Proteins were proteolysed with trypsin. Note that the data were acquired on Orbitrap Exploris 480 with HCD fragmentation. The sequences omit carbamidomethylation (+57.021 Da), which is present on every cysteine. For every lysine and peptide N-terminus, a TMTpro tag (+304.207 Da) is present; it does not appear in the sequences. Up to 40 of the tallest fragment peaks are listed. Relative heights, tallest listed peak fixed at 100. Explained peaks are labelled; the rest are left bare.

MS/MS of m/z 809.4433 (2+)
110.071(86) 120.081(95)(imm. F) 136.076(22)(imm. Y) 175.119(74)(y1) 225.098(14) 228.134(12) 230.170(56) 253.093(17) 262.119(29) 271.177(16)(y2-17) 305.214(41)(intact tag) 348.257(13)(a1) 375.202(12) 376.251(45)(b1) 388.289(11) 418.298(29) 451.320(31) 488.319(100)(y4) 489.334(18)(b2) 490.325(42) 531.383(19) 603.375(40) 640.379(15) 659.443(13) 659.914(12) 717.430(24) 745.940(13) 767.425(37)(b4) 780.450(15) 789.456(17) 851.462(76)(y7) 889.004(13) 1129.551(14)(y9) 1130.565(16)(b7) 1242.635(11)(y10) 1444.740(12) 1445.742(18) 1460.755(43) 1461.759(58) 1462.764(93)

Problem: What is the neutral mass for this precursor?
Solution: The expression (m/z − 1.00728) × 2 evaluates to 1616.872 Da.

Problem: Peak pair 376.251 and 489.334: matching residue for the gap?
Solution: The gap is 113.083, which matches leucine or isoleucine (L/I), residue mass 113.084.

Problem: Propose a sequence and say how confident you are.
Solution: {"AIYDFTDTVIR": "99%"}

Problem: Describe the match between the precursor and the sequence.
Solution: The deviation from the calculated m/z of 809.4440 is -0.9 ppm.

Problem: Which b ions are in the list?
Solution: b1, b2, b4 and b7.

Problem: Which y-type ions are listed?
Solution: y1, y4, y7, y9 and y10.

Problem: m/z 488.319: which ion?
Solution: m/z 488.319 = y4; the last 4 residues (TVIR), charge 1+.